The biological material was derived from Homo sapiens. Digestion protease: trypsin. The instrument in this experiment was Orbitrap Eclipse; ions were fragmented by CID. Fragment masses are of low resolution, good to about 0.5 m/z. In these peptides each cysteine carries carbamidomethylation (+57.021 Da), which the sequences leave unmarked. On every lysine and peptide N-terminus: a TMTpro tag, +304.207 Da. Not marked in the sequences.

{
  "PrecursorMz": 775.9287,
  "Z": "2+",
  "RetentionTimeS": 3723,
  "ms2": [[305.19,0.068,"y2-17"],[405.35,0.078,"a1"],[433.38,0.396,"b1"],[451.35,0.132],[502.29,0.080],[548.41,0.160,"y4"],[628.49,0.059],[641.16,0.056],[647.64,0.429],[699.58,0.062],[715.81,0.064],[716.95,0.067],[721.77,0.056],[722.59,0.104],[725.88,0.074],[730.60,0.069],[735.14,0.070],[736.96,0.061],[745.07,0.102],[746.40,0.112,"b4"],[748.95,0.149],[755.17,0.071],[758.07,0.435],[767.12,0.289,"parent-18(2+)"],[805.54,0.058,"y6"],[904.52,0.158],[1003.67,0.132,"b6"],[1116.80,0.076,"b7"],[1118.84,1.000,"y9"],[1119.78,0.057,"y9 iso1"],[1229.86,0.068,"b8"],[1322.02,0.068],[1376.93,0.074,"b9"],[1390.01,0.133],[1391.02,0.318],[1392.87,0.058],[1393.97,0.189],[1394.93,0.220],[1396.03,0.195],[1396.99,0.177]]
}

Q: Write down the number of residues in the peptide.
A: 10 residues.

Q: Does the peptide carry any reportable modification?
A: None to report.

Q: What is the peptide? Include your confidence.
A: QPSEQELLFR
Reliability: very strong
Other contenders: -

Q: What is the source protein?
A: Histone deacetylase 4 (HDAC4, P56524), residues 582 to 591.